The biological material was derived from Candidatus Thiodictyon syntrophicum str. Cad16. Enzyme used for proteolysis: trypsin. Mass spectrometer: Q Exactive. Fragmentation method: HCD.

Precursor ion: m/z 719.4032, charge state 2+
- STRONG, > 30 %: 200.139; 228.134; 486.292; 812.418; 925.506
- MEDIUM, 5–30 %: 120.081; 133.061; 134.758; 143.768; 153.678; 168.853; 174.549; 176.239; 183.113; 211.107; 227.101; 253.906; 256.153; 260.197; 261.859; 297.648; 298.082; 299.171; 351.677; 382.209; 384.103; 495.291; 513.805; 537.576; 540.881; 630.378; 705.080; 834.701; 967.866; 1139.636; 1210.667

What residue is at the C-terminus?
Lysine, written K.

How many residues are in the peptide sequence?
Residue count: 12.

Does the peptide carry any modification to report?
No, nothing to report.

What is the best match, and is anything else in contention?
  NLATLIYYPELK: secure

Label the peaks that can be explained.
260.20 y2; 486.29 y4; 812.42 y6; 925.51 y7; 1139.64 y9; 1210.67 y10; 228.13 b2; 299.17 b3; 211.11 b2-NH3; 382.21 b4-H2O; 495.29 b5-H2O; 200.14 a2; 227.10 int(PE)

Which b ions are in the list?
b2 and b3.

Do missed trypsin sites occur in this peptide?
No.

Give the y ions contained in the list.
y2, y4, y6, y7, y9 and y10.

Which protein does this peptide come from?
Fructose-1,6-bisphosphatase class 3 (fbp, A0A2K8U1U9), residues 87 to 98.